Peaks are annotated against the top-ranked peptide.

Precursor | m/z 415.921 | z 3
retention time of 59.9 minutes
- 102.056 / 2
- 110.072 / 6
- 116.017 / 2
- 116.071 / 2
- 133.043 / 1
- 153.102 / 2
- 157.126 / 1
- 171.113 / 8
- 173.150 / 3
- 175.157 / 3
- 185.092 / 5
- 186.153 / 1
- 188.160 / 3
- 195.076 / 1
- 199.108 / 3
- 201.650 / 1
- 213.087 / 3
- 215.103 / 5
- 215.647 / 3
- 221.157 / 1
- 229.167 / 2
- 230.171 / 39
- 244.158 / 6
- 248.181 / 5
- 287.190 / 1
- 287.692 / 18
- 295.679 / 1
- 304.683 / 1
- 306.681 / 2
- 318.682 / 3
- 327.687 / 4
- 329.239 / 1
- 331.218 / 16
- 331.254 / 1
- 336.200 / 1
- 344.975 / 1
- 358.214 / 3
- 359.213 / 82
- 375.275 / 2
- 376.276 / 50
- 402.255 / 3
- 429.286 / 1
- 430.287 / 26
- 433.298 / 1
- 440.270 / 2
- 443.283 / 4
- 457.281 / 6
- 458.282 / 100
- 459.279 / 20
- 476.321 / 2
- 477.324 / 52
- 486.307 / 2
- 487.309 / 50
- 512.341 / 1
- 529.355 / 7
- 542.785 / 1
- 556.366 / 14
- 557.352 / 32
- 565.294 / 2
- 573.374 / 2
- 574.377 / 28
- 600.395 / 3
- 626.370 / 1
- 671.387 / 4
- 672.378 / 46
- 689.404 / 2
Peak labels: 376.276 is y1+ +K(tmt), 477.324 is y2+ +T, 574.377 is y3+ +P, 287.692 is y3++, 689.404 is y4+ +D, 359.213 is b1+ +(tmt)-E, 458.282 is b2+ +V, 557.352 is b3+ +V, 672.378 is b4+ +D, 556.366 is y3-H2O+, 671.387 is y4-H2O+, 336.200 is y4-H2O++, 440.270 is b2-H2O+, 331.218 is a1+, 430.287 is a2+, 529.355 is a3+, 171.113 is internal-PT-CO, 185.092 is internal-DP-CO, 199.108 is internal-PT, 213.087 is internal-DP, 215.103 is internal-VD, 102.056 is E immonium, 230.171 is cleaved tag
Likeliest peptide: (tmt)-EVVDPTK(tmt), probability 99%
Monoisotopic mass: 1244.7382 Da
Explained intensity: 77%
Backbone bonds with an ion: 6 of 6
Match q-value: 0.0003
Order not shown by the fragments: none

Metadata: Biological source: Bos taurus. For digestion, trypsin was used. Spectra from Q Exactive.